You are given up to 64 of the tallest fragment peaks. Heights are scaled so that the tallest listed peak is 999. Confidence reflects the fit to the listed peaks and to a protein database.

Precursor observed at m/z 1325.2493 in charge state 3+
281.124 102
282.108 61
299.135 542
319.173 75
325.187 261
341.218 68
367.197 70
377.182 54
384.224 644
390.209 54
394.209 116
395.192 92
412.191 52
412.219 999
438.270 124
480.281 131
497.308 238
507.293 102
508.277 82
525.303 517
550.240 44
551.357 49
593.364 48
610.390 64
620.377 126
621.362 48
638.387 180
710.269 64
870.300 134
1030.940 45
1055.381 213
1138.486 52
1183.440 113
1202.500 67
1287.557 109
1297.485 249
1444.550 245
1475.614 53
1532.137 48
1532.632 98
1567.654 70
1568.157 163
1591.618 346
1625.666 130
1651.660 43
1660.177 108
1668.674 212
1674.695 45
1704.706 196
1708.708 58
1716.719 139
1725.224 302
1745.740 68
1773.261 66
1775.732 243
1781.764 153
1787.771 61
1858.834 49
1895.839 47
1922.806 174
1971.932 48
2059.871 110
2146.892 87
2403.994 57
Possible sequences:
  SPNIILSDANMEDAVEQSHFALFFNQGQC(+57.02)C(+57.02)C(+57.02)AGSR (near certain)
PTMs: carbamidomethylation on C29, carbamidomethylation on C30 and carbamidomethylation on C31; Monoisotopic mass: 3972.7288 Da; Precursor mass error: -0.7 ppm; Intensity explained: 89%; Protein: aldehyde dehydrogenase (NAD(+)) (ALDH2, A0A671XID6); Position in protein: 294-328; Taxon: Sparus aurata
Peak annotations:
  281.12 b3-H2O
  282.11 b3-NH3
  299.14 b3
  319.17 y3
  325.19 int(PNI)
  341.22 int(NII)
  384.22 a4
  390.21 y4
  394.21 b4-H2O
  395.19 b4-NH3
  412.22 b4
  438.27 int(PNII)
  497.31 a5
  507.29 b5-H2O
  508.28 b5-NH3
  525.30 b5
  550.24 y5
  551.36 int(PNIIL)
  610.39 a6
  620.38 b6-H2O
  621.36 b6-NH3
  638.39 b6
  710.27 y6
  870.30 y7
  1055.38 y9
  1183.44 y10
  1202.50 y20^2
  1287.56 y22^2
  1297.49 y11
  1444.55 y12
  1532.14 y26^2
  1532.63 y26^2 isotope
  1567.65 y27^2
  1568.16 y27^2 isotope
  1591.62 y13
  1660.18 y29-NH3^2
  1668.67 y29^2
  1704.71 y14
  1716.72 y30-NH3^2
  1725.22 y30^2
  1773.26 y31-NH3^2
  1775.73 y15
  1781.76 y31^2
  1922.81 y16
  2059.87 y17
  2146.89 y18
  2403.99 y20

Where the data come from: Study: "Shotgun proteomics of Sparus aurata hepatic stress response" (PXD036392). The sample material stems from Sparus aurata. Sample conditions: material: liver; trial: net handling; time: 45 days. The digesting enzyme was trypsin. The mass spectrometer was Q Exactive.